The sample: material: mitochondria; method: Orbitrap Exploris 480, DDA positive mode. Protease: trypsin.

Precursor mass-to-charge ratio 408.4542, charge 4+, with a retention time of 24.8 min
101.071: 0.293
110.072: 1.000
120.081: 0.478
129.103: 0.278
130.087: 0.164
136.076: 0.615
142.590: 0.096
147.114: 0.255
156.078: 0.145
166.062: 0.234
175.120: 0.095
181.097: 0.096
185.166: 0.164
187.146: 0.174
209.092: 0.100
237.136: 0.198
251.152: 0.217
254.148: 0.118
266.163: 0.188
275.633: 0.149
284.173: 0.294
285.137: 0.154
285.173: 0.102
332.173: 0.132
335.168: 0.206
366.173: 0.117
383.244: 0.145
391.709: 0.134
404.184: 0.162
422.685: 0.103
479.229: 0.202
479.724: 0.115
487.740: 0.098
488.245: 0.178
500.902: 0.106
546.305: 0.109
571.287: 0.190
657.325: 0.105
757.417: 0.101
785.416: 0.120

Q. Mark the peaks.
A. y1 at 147.11; y2 at 284.17; y2(2+) at 142.59; y3 at 383.24; y4 at 546.31; b2 at 251.15; b5(2+) at 332.17; b7(2+) at 479.23; y1-18 at 129.10; y1-17 at 130.09; y2-18 at 266.16; VH internal at 237.14; HF internal at 285.14; imm Q at 101.07; imm H at 110.07; imm F at 120.08; imm Y at 136.08

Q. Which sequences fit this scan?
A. IHFHQFM(ox)QYVHK - 0.99